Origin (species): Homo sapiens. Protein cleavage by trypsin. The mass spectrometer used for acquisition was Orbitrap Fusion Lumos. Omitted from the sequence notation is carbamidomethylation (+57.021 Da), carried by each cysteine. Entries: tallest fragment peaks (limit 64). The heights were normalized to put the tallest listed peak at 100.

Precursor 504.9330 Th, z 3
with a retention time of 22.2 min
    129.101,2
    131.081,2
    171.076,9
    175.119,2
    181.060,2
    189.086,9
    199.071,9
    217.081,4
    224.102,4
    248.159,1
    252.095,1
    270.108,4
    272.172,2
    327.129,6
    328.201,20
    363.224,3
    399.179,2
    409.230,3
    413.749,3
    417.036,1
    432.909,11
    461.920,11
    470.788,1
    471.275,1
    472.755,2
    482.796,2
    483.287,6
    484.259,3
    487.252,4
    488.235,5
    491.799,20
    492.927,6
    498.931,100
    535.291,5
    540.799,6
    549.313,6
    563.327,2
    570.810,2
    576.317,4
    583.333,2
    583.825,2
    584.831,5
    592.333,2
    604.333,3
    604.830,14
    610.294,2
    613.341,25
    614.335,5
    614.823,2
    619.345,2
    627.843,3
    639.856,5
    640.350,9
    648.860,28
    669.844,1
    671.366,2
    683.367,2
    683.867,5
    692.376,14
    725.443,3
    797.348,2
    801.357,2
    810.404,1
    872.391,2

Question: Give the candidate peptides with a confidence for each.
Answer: ESAGADTRPTVRPR
ID confidence: 0.99

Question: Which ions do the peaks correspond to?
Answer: parent-H2O+++ at 498.931; y12++ at 648.860; y11++ at 613.341; y8++ at 491.799; y13++ at 692.376; y11-NH3++ at 604.830; y12+++ at 432.909; y13+++ at 461.920; y12-NH3++ at 640.350; a2 at 189.086; b2-H2O at 199.071; y9-NH3++ at 540.799; y8-NH3++ at 483.287; b4-H2O at 327.129; y9++ at 549.313; y10++ at 584.831; y13-NH3++ at 683.867; y12-H2O++ at 639.856; y10-NH3++ at 576.317; b2 at 217.081; b3-H2O at 270.108; y6++ at 363.224; y11-H2O++ at 604.333; y6 at 725.443; y11+++ at 409.230; y2 at 272.172; y8-H2O++ at 482.796; y13-H2O++ at 683.367; y1 at 175.119; b13++ at 669.844